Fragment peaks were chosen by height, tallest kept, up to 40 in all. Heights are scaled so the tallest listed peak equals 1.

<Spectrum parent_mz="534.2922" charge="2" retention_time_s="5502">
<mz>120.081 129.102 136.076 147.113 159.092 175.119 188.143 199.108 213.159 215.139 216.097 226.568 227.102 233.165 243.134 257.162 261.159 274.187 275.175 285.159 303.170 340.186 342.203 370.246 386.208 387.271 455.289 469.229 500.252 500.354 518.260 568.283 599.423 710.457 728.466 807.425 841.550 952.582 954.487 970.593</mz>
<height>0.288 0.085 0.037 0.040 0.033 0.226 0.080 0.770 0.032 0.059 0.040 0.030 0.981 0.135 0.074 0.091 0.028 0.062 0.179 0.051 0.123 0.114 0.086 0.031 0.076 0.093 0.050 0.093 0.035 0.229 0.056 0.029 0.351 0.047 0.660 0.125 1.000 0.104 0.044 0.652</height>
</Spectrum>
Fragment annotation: 147.113 (y1 +K) | 807.425 (y7) | 954.487 (y8 +F) | 261.159 (b2 +LF) | 129.102 (y1-H2O) | 469.229 (y8-NH3(2+)) | 233.165 (a2) | 120.081 (imm F)
Proposed peptide: LFGFEDVLK
Conf.: 50%
Next best: -
Measured neutral mass: 1066.570 Da

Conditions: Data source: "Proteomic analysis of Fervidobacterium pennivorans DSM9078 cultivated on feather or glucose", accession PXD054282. The sample derives from Fervidobacterium pennivorans DSM 9078. Experimental condition: strain: DSM 9078; genome: CP003260. The protease used was trypsin. Mass spectrometer used: Orbitrap Exploris 480.